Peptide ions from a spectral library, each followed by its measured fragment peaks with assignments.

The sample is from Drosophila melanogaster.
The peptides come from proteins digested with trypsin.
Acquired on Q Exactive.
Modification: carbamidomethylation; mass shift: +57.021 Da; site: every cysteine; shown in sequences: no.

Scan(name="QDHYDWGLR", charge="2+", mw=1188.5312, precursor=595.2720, productMz=np.array([102.056,110.071,120.081,129.102,136.076,148.076,156.195,158.093,173.128,175.119,193.097,198.087,199.180,207.113,226.082,227.068,239.094,243.133,248.102,285.010,300.063,301.061,301.133,335.136,336.129,345.223,349.671,355.068,363.200,364.125,473.730,474.230,510.267,513.314,518.214,531.303,571.013,573.006,577.264,586.267,587.261,589.280,615.243,623.346,624.252,634.154,642.215,643.208,646.329,698.331,713.127,783.380,807.384,809.388,854.415,946.443,968.448,1091.487,1154.502,1172.512,1183.774]), rel=np.array([2.6,22.6,10.8,3.3,18.0,9.1,2.5,5.6,4.4,20.5,43.8,3.0,3.5,3.4,12.4,2.9,4.0,2.9,10.7,4.4,4.7,2.6,3.3,8.3,5.6,7.4,15.2,23.9,5.1,17.6,15.2,30.2,8.9,5.4,5.9,51.4,7.3,8.5,4.1,7.6,17.9,6.3,4.9,6.0,17.9,3.7,4.4,6.4,28.0,27.6,43.8,5.9,4.5,40.9,20.5,9.4,9.1,6.6,28.5,100.0,5.6]), ion=["","Imm-H","","","Imm-Y","","","y1-NH3","","y1","","","","","b2-H2O","b2-NH3","","","","","","","","","","y3","","","","b3-NH3","y7^2","","","","","y4","","","","p-H2O^2","","","","","","","b5-NH3","","y5","","","","","y6","","y7","","","","",""])
Posterior probability: 0.99

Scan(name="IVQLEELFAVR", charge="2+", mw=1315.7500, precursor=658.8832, productMz=np.array([101.070,102.055,110.071,117.102,120.081,129.103,136.075,147.113,158.092,175.119,185.165,196.144,197.129,199.180,201.123,213.159,214.156,215.139,224.139,225.123,228.135,241.081,242.149,243.133,257.161,259.092,274.186,317.176,341.218,345.223,354.166,354.777,371.191,372.177,454.301,483.212,488.247,492.293,499.248,544.300,552.241,605.375,617.295,673.055,681.280,697.360,718.371,730.376,734.421,735.414,767.333,795.375,796.463,818.444,845.454,846.439,863.462,875.451,976.542,1058.490,1086.589,1087.577,1104.604,1204.686]), rel=np.array([35.7,7.3,3.2,2.5,14.4,2.6,7.2,4.9,2.1,26.1,64.3,2.6,8.5,9.7,3.6,31.0,7.3,3.6,3.5,3.9,15.4,2.5,3.0,6.5,2.5,7.3,9.9,2.4,43.2,23.6,7.8,1.8,4.1,4.6,3.4,7.5,2.2,39.3,3.4,13.3,2.5,35.4,2.5,2.2,3.6,2.6,2.8,2.9,32.5,13.7,2.5,2.6,3.4,2.4,3.0,2.9,100.0,4.3,99.4,2.7,64.4,29.7,71.4,3.3]), ion=["Imm-Q","Imm-E","","","Imm-F","","","","y1-NH3","y1","a2","","","","","b2","int QL-CO","int LE-CO","","int LE-H2O","int VQ","int EE-H2O","int QL","int LE","y2-NH3","int EE","y2","","b3","y3","int LEE-H2O","","int QLE","int LEE","b4","","","y4","","","","y5","","","","","","","y6","","","","","","y7-H2O","y7-NH3","y7","","y8","","y9-H2O","y9-NH3","y9",""])
Posterior probability: 0.99

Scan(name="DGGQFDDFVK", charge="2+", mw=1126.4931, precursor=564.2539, productMz=np.array([101.070,110.072,115.051,120.081,127.050,129.066,129.102,130.086,136.076,143.117,145.061,147.113,169.061,171.113,173.056,173.128,175.118,185.056,185.164,186.087,195.040,201.123,212.067,221.128,229.093,230.077,231.112,235.107,243.133,246.181,247.104,253.093,263.101,340.126,358.134,378.130,393.250,440.711,441.215,442.171,470.221,477.196,483.282,489.161,497.202,508.276,525.196,526.801,527.299,584.324,623.305,657.860,708.375,737.414,770.372,881.406,898.422,939.419,955.441,1023.443,1149.596,1166.639,1313.709,1414.738]), rel=np.array([15.6,9.1,7.7,43.8,16.3,10.5,31.6,28.2,10.0,22.5,23.1,52.7,11.6,4.8,61.8,16.7,4.6,11.5,4.3,22.2,6.8,6.0,27.1,14.3,15.8,28.9,13.0,4.4,4.2,24.3,23.8,7.0,8.9,7.8,11.6,38.4,19.2,4.8,12.4,4.6,5.1,5.7,7.3,7.9,14.2,30.7,9.6,9.7,14.0,7.4,44.0,6.7,6.1,4.6,100.0,25.7,5.0,5.3,9.0,11.2,6.1,59.0,33.4,34.6]), ion=["Imm-Q","","int GG","Imm-F","","","y1-H2O","y1-NH3","","","a2","y1","","","b2","","","","","int GQ","","","b3-H2O","","","b3","","int FD-CO","","y2","","","int FD","b4-H2O","b4","int FDD","y3","y7-H2O^2","","","","int DDFV","","","","y4","int FDDF","","","","y5","","","","y6","y7-NH3","y7","","y8","","","","",""])
Posterior probability: 0.99

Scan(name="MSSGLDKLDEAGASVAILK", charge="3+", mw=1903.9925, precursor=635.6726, productMz=np.array([101.070,102.055,104.053,110.072,120.081,129.103,130.086,136.076,143.118,146.063,147.113,155.081,165.102,171.113,175.119,187.144,191.085,201.124,215.139,219.080,226.083,244.093,244.129,249.159,258.145,260.197,266.161,274.188,356.981,373.282,386.204,444.217,444.317,446.261,514.788,527.223,543.313,543.385,550.284,553.086,596.334,604.805,614.347,630.418,643.307,654.791,664.128,701.461,716.406,742.406,758.474,784.451,801.451,816.359,843.966,844.975,878.968,887.476,1028.559,1073.582,1074.571,1687.938,1774.967,1812.898]), rel=np.array([9.9,22.7,81.9,30.1,72.5,57.7,17.1,43.0,6.8,39.6,28.0,6.0,5.7,6.2,19.1,21.3,40.6,24.4,12.1,28.6,7.4,14.9,11.2,11.5,6.3,39.1,7.2,27.3,5.9,5.4,5.3,5.5,8.8,9.6,27.9,8.0,27.8,6.6,9.4,7.1,13.0,6.8,27.2,27.6,7.1,6.9,7.2,13.2,8.7,7.4,65.4,32.9,10.7,11.7,15.5,29.7,8.5,29.8,26.1,16.2,14.1,69.0,100.0,11.1]), ion=["","Imm-E","Imm-M","","","y1-H2O","y1-NH3","","","","y1","","","","","y3^2","a2","","","b2","","","","","int SGL","y2","","","","y3","","","y4","","","","","y5","","","","","","y6","","","","y7","","","y8","","","","y17^2","","y18-NH3^2","y18^2","","y11","","","",""])
Posterior probability: 0.99